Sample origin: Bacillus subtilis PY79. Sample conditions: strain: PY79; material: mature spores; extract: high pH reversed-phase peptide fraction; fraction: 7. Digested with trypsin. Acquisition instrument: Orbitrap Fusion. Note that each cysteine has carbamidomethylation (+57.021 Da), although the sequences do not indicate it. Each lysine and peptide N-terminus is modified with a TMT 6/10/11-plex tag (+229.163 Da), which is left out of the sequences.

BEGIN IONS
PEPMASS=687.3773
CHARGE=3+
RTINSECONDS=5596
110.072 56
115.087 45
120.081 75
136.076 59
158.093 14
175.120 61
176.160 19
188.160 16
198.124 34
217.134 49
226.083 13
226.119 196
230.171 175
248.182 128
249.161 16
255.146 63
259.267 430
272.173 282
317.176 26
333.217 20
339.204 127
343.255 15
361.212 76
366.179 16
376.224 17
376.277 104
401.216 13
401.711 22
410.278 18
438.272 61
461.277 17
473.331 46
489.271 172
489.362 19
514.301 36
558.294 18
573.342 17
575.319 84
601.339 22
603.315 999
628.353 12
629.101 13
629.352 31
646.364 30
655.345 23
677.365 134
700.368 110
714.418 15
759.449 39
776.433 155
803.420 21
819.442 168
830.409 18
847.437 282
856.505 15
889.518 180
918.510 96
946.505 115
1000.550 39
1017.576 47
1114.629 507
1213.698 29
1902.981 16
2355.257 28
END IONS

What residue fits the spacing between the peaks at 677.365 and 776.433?
The observed gap, 99.068, agrees with the residue mass of valine (V), 99.068.

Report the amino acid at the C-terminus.
R, that is, arginine.

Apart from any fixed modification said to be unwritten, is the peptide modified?
None to report.

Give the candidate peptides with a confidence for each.
1. MQNPFVPQLVYIEPR - 99%

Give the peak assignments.
F immonium at 120.081; Y immonium at 136.076; y1-NH3 at 158.093; y1 at 175.120; internal PQ-CO at 198.124; internal PQ at 226.119; intact tag at 230.171; y2-NH3 at 255.146; y2 at 272.173; a1 at 333.217; internal PQL at 339.204; b1 at 361.212; internal LVY at 376.224; y3 at 401.216; internal VPQL at 438.272; a2 at 461.277; b2 at 489.271; y4 at 514.301; a3 at 575.319; internal PQLVY at 601.339; b3 at 603.315; y5 at 677.365; b4 at 700.368; internal PQLVYI at 714.418; y6 at 776.433; a5 at 819.442; b5-NH3 at 830.409; b5 at 847.437; y7 at 889.518; a6 at 918.510; b6 at 946.505; y8-NH3 at 1000.550; y8 at 1017.576; y9 at 1114.629; y10 at 1213.698

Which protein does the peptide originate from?
Spore photoproduct lyase (splB, P37956), residues 1 to 15.